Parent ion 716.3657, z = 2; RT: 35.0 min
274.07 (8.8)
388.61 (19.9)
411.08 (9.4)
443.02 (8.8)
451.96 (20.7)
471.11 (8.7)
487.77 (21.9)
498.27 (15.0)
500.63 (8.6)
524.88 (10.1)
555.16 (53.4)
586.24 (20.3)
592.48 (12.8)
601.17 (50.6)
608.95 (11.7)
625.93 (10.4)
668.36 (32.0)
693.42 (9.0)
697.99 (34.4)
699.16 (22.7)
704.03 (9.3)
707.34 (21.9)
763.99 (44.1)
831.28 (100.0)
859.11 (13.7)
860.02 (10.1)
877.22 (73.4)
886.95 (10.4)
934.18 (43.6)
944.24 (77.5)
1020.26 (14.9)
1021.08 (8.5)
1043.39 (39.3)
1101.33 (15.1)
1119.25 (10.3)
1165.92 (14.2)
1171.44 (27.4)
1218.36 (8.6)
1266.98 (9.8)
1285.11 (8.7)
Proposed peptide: MEQVLYLGSYTK [0.99]
Mods: none | Molecular formula: C65H102N14O20S | Monoisotopic mass: 1430.7116 Da | Precursor mass error: +3.7 ppm | Cleavages seen: 8 of 11 | Measured neutral mass: 1430.717 Da
Marked peaks: y3 at 411.08; b4-NH3 at 471.11; y4 at 498.27; y5 at 555.16; y10^2 at 586.24; b5 at 601.17; y6 at 668.36; prec-H2O^2 at 707.34; b6 at 763.99; y7 at 831.28; b7 at 877.22; b8 at 934.18; y8 at 944.24; y9 at 1043.39; y10 at 1171.44

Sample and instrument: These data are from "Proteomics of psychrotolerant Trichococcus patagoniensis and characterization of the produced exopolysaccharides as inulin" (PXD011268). This sample is of Trichococcus patagoniensis origin. Sample details: strain: DSM 18806T; material: cells; treatment: growth at 30 °C; extract: French press lysate, in-gel tryptic digest; fraction: gel slice c. The protease used was trypsin. Note that the data were acquired on LTQ Orbitrap with CID fragmentation. Fragment m/z values are accurate only to about 0.5.